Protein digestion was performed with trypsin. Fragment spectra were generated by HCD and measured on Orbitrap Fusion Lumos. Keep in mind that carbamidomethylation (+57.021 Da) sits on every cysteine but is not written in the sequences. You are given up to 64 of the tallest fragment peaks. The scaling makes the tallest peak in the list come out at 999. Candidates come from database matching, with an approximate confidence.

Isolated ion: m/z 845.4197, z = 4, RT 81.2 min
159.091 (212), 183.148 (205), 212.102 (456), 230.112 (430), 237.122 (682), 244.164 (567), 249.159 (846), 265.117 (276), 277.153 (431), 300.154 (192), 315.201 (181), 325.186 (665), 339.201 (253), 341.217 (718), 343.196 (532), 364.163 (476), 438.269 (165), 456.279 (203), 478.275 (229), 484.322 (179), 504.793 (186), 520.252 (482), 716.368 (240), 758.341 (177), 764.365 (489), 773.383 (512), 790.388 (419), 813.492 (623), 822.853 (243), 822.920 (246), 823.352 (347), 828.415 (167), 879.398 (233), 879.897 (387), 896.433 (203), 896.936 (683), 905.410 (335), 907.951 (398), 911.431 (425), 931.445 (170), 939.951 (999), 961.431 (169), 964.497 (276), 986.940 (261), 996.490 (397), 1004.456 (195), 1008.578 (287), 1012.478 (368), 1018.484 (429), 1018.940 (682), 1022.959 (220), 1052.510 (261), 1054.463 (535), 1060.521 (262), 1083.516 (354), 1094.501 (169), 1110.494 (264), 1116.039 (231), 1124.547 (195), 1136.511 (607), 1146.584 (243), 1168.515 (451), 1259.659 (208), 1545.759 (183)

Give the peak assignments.
364.163 y3 +CGK | 520.252 y5 +GV | 790.388 y8 +NGV | 905.410 y9 +D | 1018.484 y10 +L | 1146.584 y11 +K | 1259.659 y12 +L | 1545.759 y15 +GND | 773.383 y15++ | 822.920 y16++ +V | 896.433 y17++ +M(ox) | 939.951 y18++ +S | 996.490 y19++ +I | 1060.521 y20++ +Q | 1124.547 y21++ +Q | 230.112 b3 +GAT | 343.196 b4 +L | 456.279 b5 +I | 907.951 y18-CH4SO++ | 931.445 y18-NH3++ | 964.497 y19-CH4SO++ | 1116.039 y21-NH3++ | 212.102 b3-H2O | 325.186 b4-H2O | 438.269 b5-H2O | 315.201 a4 | 300.154 internal-GIE

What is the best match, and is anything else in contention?
GATLIGSGIETMQQISM(ox)VGNDLKLDNGVGVCGK
Certainty: very high, 99%
Runners-up: n/a